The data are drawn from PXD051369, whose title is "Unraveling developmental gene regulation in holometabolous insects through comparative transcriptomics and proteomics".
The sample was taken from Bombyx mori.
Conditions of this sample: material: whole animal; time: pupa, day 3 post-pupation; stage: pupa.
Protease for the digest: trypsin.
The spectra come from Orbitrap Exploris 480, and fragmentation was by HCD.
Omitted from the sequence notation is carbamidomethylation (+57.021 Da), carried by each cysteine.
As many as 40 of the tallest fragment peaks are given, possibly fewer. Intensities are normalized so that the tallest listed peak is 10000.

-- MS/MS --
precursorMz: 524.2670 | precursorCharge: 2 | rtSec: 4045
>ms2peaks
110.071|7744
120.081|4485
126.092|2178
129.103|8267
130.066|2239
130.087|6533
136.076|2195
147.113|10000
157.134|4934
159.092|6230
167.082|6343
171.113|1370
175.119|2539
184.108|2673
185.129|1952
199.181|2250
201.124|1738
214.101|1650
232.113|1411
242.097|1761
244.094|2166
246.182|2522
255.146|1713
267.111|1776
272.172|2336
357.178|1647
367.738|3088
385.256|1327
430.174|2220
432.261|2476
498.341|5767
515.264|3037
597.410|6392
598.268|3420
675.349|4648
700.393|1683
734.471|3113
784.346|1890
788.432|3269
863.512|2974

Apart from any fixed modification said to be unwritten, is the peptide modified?
Nope.

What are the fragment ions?
  129.10 y1-H2O
  130.09 y1-NH3
  147.11 y1
  159.09 immonium W
  232.11 a2
  242.10 b2-H2O
  246.18 y2
  357.18 internal INE
  430.17 internal NEW
  432.26 y3
  515.26 precursor-H2O++
  598.27 b5-H2O
  675.35 y5
  784.35 b6-H2O
  788.43 y6

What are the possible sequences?
QMINEWVK (99%)

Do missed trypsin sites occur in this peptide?
Missed sites: 0.